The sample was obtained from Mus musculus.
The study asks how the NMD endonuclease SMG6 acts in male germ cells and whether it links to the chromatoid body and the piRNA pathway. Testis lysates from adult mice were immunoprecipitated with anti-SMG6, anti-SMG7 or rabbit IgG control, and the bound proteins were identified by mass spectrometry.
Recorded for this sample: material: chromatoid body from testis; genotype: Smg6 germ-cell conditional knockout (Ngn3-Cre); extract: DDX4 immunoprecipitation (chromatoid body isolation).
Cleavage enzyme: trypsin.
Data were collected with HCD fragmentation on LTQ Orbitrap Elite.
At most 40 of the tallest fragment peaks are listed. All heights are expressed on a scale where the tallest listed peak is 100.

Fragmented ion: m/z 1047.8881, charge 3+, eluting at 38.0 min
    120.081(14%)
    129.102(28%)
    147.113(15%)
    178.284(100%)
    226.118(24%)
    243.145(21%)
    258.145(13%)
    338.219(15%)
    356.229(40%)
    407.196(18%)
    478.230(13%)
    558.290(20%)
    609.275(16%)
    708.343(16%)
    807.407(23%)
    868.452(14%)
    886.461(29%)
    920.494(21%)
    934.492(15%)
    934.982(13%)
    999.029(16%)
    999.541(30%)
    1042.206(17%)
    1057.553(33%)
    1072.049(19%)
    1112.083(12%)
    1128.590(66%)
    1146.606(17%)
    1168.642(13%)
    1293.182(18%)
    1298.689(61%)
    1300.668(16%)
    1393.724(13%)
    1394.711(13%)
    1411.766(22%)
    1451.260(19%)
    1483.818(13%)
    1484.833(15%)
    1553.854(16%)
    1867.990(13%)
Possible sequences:
1) NKLSDQTVLFQGAGEAALGIAHLVVMAMEK	0.99
PTMs: none; Calculated mass: 3140.6362 Da; Precursor error: +2.0 ppm; Intensity explained: 74%; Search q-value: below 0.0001; Protein's organism: Mus musculus; Measured neutral mass: 3140.642 Da
Fragment annotation:
* 120.081 = imm(F)
* 129.102 = y1-H2O
* 147.113 = y1
* 226.118 = b2-NH3
* 243.145 = b2
* 258.145 = y2-H2O
* 338.219 = b3-H2O
* 356.229 = b3
* 407.196 = y3
* 478.230 = y4
* 558.290 = b5
* 609.275 = y5
* 708.343 = y6
* 807.407 = y7
* 868.452 = b8-H2O
* 886.461 = b8
* 920.494 = y8
* 934.492 = y19 2+
* 999.029 = b20-NH3 2+
* 999.541 = b9
* 1042.206 = prec-NH3 3+
* 1057.553 = y9
* 1072.049 = y21 2+
* 1128.590 = y10
* 1146.606 = b10
* 1298.689 = y12
* 1393.724 = y27 2+
* 1411.766 = y13
* 1553.854 = y15
* 1867.990 = y19